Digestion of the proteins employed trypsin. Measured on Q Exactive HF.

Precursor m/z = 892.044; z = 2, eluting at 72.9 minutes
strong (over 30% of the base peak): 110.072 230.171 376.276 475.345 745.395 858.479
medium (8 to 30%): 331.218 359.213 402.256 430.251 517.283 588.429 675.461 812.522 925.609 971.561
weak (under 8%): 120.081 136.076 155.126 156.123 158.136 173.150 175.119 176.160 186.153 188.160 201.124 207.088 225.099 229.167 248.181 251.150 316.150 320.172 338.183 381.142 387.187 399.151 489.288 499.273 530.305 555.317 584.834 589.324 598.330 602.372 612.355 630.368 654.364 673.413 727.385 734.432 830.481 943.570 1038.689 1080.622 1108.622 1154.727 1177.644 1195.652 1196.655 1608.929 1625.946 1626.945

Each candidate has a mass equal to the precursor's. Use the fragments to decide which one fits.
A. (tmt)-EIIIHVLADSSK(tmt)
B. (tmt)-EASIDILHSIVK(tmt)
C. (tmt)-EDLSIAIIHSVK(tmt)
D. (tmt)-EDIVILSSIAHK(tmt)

B, (tmt)-EASIDILHSIVK(tmt).

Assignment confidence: high, 99%
Explained peaks: {"110.072": "Imm-H", "201.124": "internal SI", "207.088": "internal HS-H2O", "225.099": "internal HS", "230.171": "whole tag", "251.150": "internal LH", "316.150": "internal SID", "320.172": "internal LHS-H2O", "331.218": "a1", "338.183": "internal LHS", "359.213": "b1", "376.276": "y1", "387.187": "internal ASID", "402.256": "a2", "430.251": "b2", "475.345": "y2", "489.288": "a3", "499.273": "b3-H2O", "517.283": "b3", "588.429": "y3", "589.324": "b9-H2O²⁺", "598.330": "b9²⁺", "602.372": "a4", "612.355": "b4-H2O", "630.368": "b4", "675.461": "y4", "727.385": "b5-H2O", "745.395": "b5", "812.522": "y5", "830.481": "a6", "858.479": "b6", "925.609": "y6", "943.570": "a7", "971.561": "b7", "1038.689": "y7", "1080.622": "a8", "1108.622": "b8", "1177.644": "b9-H2O", "1195.652": "b9", "1196.655": "b9 iso1"}